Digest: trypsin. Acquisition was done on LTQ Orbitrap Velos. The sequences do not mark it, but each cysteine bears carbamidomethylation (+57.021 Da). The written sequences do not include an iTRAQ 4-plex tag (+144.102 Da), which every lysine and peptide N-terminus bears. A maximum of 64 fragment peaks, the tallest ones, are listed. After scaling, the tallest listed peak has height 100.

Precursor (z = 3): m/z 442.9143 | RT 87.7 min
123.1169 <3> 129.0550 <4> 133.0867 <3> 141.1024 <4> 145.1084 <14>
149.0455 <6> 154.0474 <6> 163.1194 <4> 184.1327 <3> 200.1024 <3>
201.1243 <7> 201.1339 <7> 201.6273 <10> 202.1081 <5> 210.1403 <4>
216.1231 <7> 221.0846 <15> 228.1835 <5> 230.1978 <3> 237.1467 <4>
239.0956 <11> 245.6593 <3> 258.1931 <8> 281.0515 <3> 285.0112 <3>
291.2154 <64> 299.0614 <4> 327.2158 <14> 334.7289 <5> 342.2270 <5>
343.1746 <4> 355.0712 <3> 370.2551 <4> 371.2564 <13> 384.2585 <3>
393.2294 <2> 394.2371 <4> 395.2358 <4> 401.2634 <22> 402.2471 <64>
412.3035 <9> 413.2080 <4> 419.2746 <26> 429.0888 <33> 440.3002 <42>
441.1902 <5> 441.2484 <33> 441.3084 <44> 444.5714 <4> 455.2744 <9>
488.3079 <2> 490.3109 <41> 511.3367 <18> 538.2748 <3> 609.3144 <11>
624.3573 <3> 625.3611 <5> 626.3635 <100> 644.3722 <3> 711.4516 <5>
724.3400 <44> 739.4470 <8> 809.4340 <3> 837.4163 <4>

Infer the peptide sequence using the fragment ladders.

The precursor ion (m/z 442.9143, charge 3+) has a neutral mass of 1325.721 Da.

From the C-terminus, the y series, with water plus one proton (19.018) as its origin:
y1 291.2154: +272.1976 = K(+144.10)
y2 419.2746: +128.0592 = Q
y3 490.3109: +71.0363 = A
MH+ - last y ion: 836.42 = residues not identified by this step

b ladder, starting at 1.007 for a proton, read from the N-terminus:
b1 258.1931: +257.1858 = L/I with the terminal +144.10
b ion 538.2748: +280.0817 = residues not identified by this step
b ion 609.3144: +71.0396 = A
b ion 724.3400: +115.0256 = D
b ion 837.4163: +113.0763 = L/I
Delta mass, final b ion to full peptide (MH+ minus water): 471.30 = residues not identified by this step

These steps get as far as L<280.0817>ADLAQK, leaving the gaps open. Any L could be I.

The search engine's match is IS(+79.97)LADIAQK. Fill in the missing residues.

280.0817 Da is S(+79.97)L, whose residues add up to 280.082.
The peptide's calculated mass is 1325.720 Da.

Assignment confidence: 99%
Identified fragments: intact tag 145.1084, internal AQ 200.1024, y2-NH3++ 201.6273, y2++ 210.1403, a1 230.1978, y3-NH3++ 237.1467, y3++ 245.6593, b1 258.1931, y1 291.2154, b2-H3PO4 327.2158, y6++ 395.2358, y2-H2O 401.2634, y2-NH3 402.2471, y2 419.2746, b3-H3PO4 440.3002, y3 490.3109, b4-H3PO4 511.3367, b3 538.2748, b4 609.3144, b5-H3PO4 626.3635, b5 724.3400, b6-H3PO4 739.4470, a6 809.4340, b6 837.4163